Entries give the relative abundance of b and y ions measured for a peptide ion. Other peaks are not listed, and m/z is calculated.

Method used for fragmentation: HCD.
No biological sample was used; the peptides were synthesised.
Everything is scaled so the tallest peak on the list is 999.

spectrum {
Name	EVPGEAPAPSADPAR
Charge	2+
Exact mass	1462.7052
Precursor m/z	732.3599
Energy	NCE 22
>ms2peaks
229.12; 10 b2
343.21; 30 y3
583.27; 30 b6
618.30; 999 y13++
713.36; 30 y7
881.45; 140 y9
952.48; 40 y10
1235.60; 30 y13
}

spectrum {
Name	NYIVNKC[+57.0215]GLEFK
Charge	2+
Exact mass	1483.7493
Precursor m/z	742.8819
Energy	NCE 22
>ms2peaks
147.11; 220 y1
278.11; 869 b2
294.18; 709 y2
391.20; 999 b3
423.22; 170 y3
490.27; 250 b4
498.25; 30 y8++
536.31; 30 y4
547.79; 130 y9++
593.33; 120 y5
596.29; 90 b10++
604.33; 919 y10++
669.83; 40 b11++
685.86; 270 y11++
732.40; 50 b6
753.36; 340 y6
881.45; 160 y7
892.43; 60 b7
949.46; 30 b8
995.50; 559 y8
1062.54; 70 b9
1094.57; 739 y9
1191.58; 290 b10
1207.65; 270 y10
1338.65; 100 b11
}

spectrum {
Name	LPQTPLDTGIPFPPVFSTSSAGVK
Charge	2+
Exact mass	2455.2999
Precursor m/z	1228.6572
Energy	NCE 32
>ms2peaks
147.11; 20 y1
211.14; 90 b2
246.18; 20 y2
303.20; 80 y3
339.20; 90 b3
374.24; 50 y4
440.25; 330 b4
461.27; 60 y5
537.30; 70 b5
548.30; 70 y6
588.82; 50 y12++
649.35; 70 y7
650.39; 50 b6
736.38; 150 y8
765.41; 120 b7
866.46; 40 b8
883.45; 150 y9
923.48; 160 b9
982.52; 20 y10
1009.04; 20 y20++
1036.57; 250 b10
1059.56; 10 y21++
1079.57; 100 y11
1133.62; 10 b11
1176.63; 809 y12
1280.69; 70 b12
1323.69; 50 y13
1420.75; 999 y14
1533.83; 30 y15
1573.86; 10 b15
1590.85; 70 y16
1691.90; 70 y17
1806.93; 30 y18
1807.96; 30 b17
}

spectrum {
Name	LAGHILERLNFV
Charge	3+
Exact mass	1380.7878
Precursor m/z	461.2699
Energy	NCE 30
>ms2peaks
118.09; 220 y1
185.13; 80 b2
265.15; 90 y2
379.21; 300 b4
389.22; 30 y6++
445.76; 130 y7++
492.29; 160 b5
502.30; 120 y8++
559.33; 999 b10++
570.83; 190 y9++
599.34; 110 y10++
605.38; 20 b6
632.86; 170 b11++
634.86; 290 y11++
648.38; 50 y5
777.43; 150 y6
890.51; 400 y7
1003.59; 230 y8
1117.65; 60 b10
}

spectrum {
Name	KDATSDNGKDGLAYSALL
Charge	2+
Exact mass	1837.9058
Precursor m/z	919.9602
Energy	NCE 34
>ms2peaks
132.10; 150 y1
244.13; 825 b2
245.19; 999 y2
315.17; 775 b3
316.22; 50 y3
403.26; 75 y4
416.21; 425 b4
459.22; 75 b9++
503.25; 300 b5
516.73; 150 b10++
545.24; 225 b11++
601.79; 200 b12++
618.27; 949 b6
637.30; 425 b13++
718.84; 200 b14++
732.32; 425 b7
762.35; 275 b15++
797.87; 350 b16++
854.41; 175 b17++
917.43; 350 b9
1032.46; 225 b10
1089.48; 100 b11
1202.56; 250 b12
1273.60; 225 b13
1436.67; 75 b14
}

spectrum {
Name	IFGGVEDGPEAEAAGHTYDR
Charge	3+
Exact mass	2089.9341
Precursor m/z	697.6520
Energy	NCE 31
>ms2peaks
175.12; 460 y1
261.16; 649 b2
290.15; 130 y2
318.18; 170 b3
346.16; 50 y5++
374.67; 40 y6++
375.20; 170 b4
410.19; 50 y7++
445.71; 80 y8++
453.21; 220 y3
474.27; 60 b5
545.75; 150 y10++
554.26; 410 y4
603.31; 30 b6
610.27; 40 y11++
658.80; 509 y12++
687.31; 999 y13++
691.32; 240 y5
718.34; 20 b7
744.82; 529 y14++
748.34; 709 y6
775.36; 20 b8
809.34; 539 y15++
819.37; 579 y7
858.88; 80 y16++
872.41; 20 b9
887.39; 140 y17++
890.41; 699 y8
915.90; 649 y18++
989.43; 120 y19++
1001.46; 70 b10
1019.45; 539 y9
1072.49; 20 b11
1090.49; 390 y10
1201.54; 40 b12
1219.53; 80 y11
1316.59; 240 y12
1373.61; 210 y13
1488.64; 150 y14
1617.68; 50 y15
}